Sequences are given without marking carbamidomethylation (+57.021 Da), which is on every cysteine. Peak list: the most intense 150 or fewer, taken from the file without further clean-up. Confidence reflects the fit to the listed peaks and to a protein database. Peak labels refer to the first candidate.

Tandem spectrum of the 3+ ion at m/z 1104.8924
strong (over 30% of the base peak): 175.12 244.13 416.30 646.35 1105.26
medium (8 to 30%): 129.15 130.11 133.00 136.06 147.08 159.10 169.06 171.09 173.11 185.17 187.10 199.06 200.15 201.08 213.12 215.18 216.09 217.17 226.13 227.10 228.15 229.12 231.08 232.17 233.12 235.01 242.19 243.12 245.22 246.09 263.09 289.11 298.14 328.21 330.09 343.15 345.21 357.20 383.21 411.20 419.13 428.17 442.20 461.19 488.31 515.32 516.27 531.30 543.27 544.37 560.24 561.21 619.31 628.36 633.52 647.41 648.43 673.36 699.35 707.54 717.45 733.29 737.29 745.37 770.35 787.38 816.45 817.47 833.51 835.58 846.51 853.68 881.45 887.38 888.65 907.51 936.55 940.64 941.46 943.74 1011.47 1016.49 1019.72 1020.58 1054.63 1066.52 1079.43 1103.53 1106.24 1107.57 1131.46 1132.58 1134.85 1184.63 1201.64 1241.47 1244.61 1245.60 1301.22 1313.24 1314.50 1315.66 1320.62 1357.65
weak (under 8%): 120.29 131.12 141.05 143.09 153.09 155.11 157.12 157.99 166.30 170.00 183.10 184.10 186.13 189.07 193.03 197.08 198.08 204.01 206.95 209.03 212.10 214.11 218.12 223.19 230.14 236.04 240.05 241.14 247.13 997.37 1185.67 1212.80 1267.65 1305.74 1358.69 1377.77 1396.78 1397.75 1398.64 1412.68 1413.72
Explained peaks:
m/z 175.12: y1
m/z 345.21: y3
m/z 416.30: y4
m/z 209.03: y4^2+
m/z 531.30: y5
m/z 646.35: y6
m/z 745.37: y7
m/z 816.45: y8
m/z 887.38: y9
m/z 1016.49: y10
m/z 1131.46: y11
m/z 1244.61: y12
m/z 1357.65: y13
m/z 1320.62: y25^2+
m/z 173.11: b2
m/z 461.19: b4
m/z 560.24: b5
m/z 673.36: b6
m/z 787.38: b7
m/z 1412.68: b13
m/z 157.12: y1-H2O
m/z 155.11: b2-H2O
m/z 770.35: b7-NH3
m/z 647.41: y6 13C
m/z 817.47: y8 13C
m/z 1132.58: y11 13C
m/z 1245.60: y12 13C
m/z 1358.69: y13 13C
m/z 1413.72: b13 13C
Best hit: TACQVINPATEQVLTTVELLDEAAVDDAVAR - 99%
Modifications: only the fixed ones
Calculated mass: 3311.6555 Da
Precursor mass error: -0.0 ppm
Intensity explained: 25%
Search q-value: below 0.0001
From protein: Aldehyde dehydrogenase (MSMEG_2597, A0QVJ6)
Residues: 2-32
Organism: Mycolicibacterium smegmatis
Residues whose order the peaks leave open: T1-A2, C3-Q4, P8-V13, L14-E18, V29-A30

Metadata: Taxonomy: Mycolicibacterium smegmatis. Proteolytic enzyme: trypsin. The experiment used Orbitrap Fusion as its mass spectrometer. Fragment tolerance: 0.5 m/z.